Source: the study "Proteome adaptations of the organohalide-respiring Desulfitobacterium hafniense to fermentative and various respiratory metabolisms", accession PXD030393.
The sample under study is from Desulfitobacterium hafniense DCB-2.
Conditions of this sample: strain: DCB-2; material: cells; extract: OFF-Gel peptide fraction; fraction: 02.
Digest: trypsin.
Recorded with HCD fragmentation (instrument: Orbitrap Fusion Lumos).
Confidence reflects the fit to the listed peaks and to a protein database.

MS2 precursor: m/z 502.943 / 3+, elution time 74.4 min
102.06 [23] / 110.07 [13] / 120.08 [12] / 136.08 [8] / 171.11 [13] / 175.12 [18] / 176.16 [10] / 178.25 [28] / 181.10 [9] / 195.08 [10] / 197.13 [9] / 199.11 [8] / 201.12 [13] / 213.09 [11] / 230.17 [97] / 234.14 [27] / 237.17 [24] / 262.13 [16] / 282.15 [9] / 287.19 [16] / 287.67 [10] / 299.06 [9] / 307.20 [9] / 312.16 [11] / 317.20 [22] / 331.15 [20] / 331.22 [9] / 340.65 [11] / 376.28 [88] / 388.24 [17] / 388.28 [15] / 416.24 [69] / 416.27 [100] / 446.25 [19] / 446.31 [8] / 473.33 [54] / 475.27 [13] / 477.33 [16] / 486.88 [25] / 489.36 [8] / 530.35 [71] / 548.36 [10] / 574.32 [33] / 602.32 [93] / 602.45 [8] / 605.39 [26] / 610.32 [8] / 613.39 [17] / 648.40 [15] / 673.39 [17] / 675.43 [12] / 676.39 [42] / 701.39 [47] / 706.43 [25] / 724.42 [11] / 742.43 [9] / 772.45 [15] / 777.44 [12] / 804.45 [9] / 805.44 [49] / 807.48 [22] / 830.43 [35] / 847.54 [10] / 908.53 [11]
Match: (+229.16)-GEWVEM(+15.99)GPK(+229.16) (secure, 99%)
Chemical formula: C62[13C]8H109N13[15N]2O19S; Calculated mass: 1505.7954 Da; Matched intensity: 47%; Cleavages seen: 8 of 8; From protein: Fumarate reductase/succinate dehydrogenase flavoprotein domain protein (Dhaf_1103, B8FZT9); Taxon: Desulfitobacterium hafniense; Neutral mass: 1505.807 Da
Matched peaks:
- E immonium, 102.06
- intact tag, 230.17
- y2²⁺, 237.17
- b1, 287.19
- y1, 376.28
- a2, 388.24
- b2, 416.24
- y2, 473.33
- y3, 530.35
- a3, 574.32
- b3, 602.32
- y4-CH4SO, 613.39
- a4, 673.39
- b4, 701.39
- y5-CH4SO, 742.43
- b5, 830.43